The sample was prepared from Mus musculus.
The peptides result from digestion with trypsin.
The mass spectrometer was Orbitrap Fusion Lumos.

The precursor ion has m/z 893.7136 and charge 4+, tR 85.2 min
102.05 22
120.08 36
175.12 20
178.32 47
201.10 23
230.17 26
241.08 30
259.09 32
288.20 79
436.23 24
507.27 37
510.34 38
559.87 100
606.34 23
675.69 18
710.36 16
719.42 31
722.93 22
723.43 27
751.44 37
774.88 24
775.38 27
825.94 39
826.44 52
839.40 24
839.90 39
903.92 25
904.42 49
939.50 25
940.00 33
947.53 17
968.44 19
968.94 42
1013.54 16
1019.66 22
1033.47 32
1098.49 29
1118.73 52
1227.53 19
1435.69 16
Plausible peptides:
1. [+229.1629]-K[+229.1629]ITAFVPNDGC[+45.9877]LNFIEENDEVLVAGFGR (90%)
Chemical formula: C154[13C]8H253N37[15N]2O47S2
Explained peaks:
102.05 22 E immonium
120.08 36 F immonium
175.12 20 y1
178.32 47 unassigned
201.10 23 unassigned
230.17 26 cleaved tag
241.08 30 EE-H2O internal
259.09 32 EE internal
288.20 79 unassigned
436.23 24 y4
507.27 37 y5
510.34 38 b5++
559.87 100 b6++
606.34 23 y6
675.69 18 unassigned
710.36 16 unassigned
719.42 31 y7
722.93 22 b9++
723.43 27 b9++ isotope
751.44 37 b10++
774.88 24 unassigned
775.38 27 unassigned
825.94 39 b11++
826.44 52 b11++ isotope
839.40 24 unassigned
839.90 39 unassigned
903.92 25 unassigned
904.42 49 unassigned
939.50 25 b13++
940.00 33 b13++ isotope
947.53 17 y9
968.44 19 unassigned
968.94 42 unassigned
1013.54 16 unassigned
1019.66 22 b5
1033.47 32 unassigned
1098.49 29 unassigned
1118.73 52 b6
1227.53 19 unassigned
1435.69 16 unassigned